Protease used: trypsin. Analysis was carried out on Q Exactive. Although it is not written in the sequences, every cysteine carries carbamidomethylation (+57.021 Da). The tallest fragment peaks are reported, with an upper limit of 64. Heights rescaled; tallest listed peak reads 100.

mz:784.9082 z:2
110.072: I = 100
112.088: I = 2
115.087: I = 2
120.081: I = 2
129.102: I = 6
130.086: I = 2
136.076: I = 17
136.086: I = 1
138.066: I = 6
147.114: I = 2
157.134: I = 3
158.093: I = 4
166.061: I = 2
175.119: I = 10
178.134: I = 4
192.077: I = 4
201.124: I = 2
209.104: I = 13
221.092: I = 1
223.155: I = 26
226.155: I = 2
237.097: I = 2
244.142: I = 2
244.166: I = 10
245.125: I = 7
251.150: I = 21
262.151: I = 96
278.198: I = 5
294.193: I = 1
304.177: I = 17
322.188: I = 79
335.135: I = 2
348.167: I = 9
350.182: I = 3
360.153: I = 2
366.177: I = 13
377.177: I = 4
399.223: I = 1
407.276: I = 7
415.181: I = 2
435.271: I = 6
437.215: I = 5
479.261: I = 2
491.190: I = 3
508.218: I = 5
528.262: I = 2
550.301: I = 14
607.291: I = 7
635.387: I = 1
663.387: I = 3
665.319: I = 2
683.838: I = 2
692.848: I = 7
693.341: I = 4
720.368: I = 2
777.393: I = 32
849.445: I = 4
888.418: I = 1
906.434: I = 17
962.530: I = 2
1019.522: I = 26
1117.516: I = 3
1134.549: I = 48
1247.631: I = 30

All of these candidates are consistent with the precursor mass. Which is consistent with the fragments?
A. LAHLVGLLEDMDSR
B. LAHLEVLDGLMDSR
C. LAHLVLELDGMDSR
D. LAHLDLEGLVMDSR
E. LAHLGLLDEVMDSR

D, which is LAHLDLEGLVMDSR. Matched ions (b and y): 9 for A, 11 for B, 9 for C, 18 for D and 11 for E.

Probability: 99%
Fragment matches:
110.072 imm. H
112.088 imm. R-NH3
157.134 a2+
158.093 y1-NH3+
175.119 y1+
209.104 int(AH)
223.155 int(HL-CO)
244.142 y2-H2O+
245.125 y2-NH3+
251.150 int(HL)
262.151 y2+
294.193 a3+
304.177 b3-H2O+
322.188 b3+
360.153 y3-NH3+
366.177 int(HLD)
377.177 y3+
399.223 int(EGLV)
407.276 a4+
415.181 int(DLEG)
435.271 b4+
437.215 int(AHLD)
479.261 int(HLDL)
491.190 y4-NH3+
508.218 y4+
550.301 b5+
607.291 y5+
635.387 a6+
663.387 b6+
683.838 y12-H2O++
692.848 y12++
720.368 y6+
777.393 y7+
849.445 b8+
888.418 y8-H2O+
906.434 y8+
962.530 b9+
1019.522 y9+
1117.516 y10-NH3+
1134.549 y10+
1247.631 y11+